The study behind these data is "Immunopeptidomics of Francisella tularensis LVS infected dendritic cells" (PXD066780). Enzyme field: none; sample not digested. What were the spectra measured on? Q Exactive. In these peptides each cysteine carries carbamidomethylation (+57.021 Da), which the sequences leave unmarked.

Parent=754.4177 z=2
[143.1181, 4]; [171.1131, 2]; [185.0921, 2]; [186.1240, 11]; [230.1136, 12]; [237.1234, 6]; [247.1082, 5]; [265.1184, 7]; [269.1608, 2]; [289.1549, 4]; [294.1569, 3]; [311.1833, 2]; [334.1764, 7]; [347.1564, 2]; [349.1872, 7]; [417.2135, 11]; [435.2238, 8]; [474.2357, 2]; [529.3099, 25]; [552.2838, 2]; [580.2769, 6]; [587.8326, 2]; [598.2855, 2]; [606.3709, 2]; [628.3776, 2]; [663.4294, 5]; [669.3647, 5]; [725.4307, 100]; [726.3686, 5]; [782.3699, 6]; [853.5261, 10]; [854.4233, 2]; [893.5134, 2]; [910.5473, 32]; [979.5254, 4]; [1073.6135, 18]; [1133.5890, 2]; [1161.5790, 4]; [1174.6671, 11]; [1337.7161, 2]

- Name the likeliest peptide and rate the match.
  GLYTYGKPVPGRVT (near certain, 99%)

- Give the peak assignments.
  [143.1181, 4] [a2]; [171.1131, 2] [b2]; [185.0921, 2] [none]; [186.1240, 11] [int. GK]; [230.1136, 12] [none]; [237.1234, 6] [int. YT-CO]; [247.1082, 5] [int. YT-H2O]; [265.1184, 7] [int. YT]; [269.1608, 2] [none]; [289.1549, 4] [none]; [294.1569, 3] [none]; [311.1833, 2] [int. PGR]; [334.1764, 7] [b3]; [347.1564, 2] [none]; [349.1872, 7] [int. YGK]; [417.2135, 11] [b4-H2O]; [435.2238, 8] [b4]; [474.2357, 2] [none]; [529.3099, 25] [y5]; [552.2838, 2] [none]; [580.2769, 6] [b5-H2O]; [587.8326, 2] [y11++]; [598.2855, 2] [b5]; [606.3709, 2] [int. PVPGRV]; [628.3776, 2] [y6]; [663.4294, 5] [none]; [669.3647, 5] [y12++]; [725.4307, 100] [y7]; [726.3686, 5] [none]; [782.3699, 6] [none]; [853.5261, 10] [y8]; [854.4233, 2] [none]; [893.5134, 2] [y9-NH3]; [910.5473, 32] [y9]; [979.5254, 4] [b9]; [1073.6135, 18] [y10]; [1133.5890, 2] [none]; [1161.5790, 4] [none]; [1174.6671, 11] [y11]; [1337.7161, 2] [y12]